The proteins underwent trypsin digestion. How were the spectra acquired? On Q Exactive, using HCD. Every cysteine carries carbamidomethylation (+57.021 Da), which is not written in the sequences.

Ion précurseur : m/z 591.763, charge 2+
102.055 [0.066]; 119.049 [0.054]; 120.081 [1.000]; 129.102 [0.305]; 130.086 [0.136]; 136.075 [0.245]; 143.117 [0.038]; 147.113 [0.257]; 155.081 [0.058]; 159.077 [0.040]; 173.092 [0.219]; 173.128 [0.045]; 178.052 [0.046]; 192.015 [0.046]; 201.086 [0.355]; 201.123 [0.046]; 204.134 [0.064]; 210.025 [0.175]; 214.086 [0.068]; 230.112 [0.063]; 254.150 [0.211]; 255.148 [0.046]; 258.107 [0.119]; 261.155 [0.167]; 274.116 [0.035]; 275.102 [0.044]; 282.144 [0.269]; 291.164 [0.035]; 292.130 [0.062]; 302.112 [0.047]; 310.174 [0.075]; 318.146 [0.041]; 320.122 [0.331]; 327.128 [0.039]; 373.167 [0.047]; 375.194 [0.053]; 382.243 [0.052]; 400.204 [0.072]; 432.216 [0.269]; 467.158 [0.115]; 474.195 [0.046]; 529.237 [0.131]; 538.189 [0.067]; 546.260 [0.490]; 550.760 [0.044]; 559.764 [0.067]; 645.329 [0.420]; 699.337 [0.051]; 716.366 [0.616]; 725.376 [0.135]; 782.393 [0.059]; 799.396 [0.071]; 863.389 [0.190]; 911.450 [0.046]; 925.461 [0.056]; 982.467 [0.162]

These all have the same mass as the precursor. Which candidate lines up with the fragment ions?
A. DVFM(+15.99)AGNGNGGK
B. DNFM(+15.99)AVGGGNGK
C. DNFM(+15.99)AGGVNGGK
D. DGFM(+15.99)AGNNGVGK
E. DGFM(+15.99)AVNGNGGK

Which one? E, DGFM(+15.99)AVNGNGGK. b and y ions matched in the spectrum: 6 for A, 4 for B, 4 for C, 8 for D and 12 for E.

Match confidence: 0.99
Fragment assignments:
imm F 120.081
y1-H2O+ 129.102
y1-NH3+ 130.086
y1+ 147.113
y2+ 204.134
y3+ 261.155
a3+ 292.130
b3-H2O+ 302.112
int M(+15.99)AV 318.146
b3+ 320.122
y4+ 375.194
y5+ 432.216
b4+ 467.158
b5-CH4SO+ 474.195
y6-NH3+ 529.237
b5+ 538.189
y6+ 546.260
parent-CH4SO++ 559.764
y7+ 645.329
y8-NH3+ 699.337
y8+ 716.366
y9-CH4SO+ 799.396
y9+ 863.389